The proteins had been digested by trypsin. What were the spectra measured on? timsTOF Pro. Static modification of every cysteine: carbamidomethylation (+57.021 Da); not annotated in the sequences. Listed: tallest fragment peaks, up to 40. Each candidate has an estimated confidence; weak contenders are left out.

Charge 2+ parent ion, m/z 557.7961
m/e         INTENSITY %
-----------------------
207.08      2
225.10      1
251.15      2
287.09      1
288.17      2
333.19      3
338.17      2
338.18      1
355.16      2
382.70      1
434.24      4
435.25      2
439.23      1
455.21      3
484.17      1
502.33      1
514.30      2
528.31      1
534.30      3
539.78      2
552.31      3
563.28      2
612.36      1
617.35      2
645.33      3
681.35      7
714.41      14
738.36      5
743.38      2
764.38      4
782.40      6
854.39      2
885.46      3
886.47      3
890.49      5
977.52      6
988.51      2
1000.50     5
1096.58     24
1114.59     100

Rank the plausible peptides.
HSLTLETWK (confidence 0.99)

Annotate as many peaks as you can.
[(207.08, "b(2)-H2O"), (225.10, "b(2)"), (333.19, "y(2)"), (338.18, "b(3)"), (382.70, "b(7)-H2O++"), (434.24, "y(3)"), (439.23, "b(4)"), (534.30, "b(5)-H2O"), (552.31, "b(5)"), (563.28, "y(4)"), (681.35, "b(6)"), (764.38, "b(7)-H2O"), (782.40, "b(7)"), (890.49, "y(7)"), (977.52, "y(8)"), (1114.59, "precursor")]

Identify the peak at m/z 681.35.
Identity of m/z 681.35: b(6) - the first 6 residues (HSLTLE), charge 1+.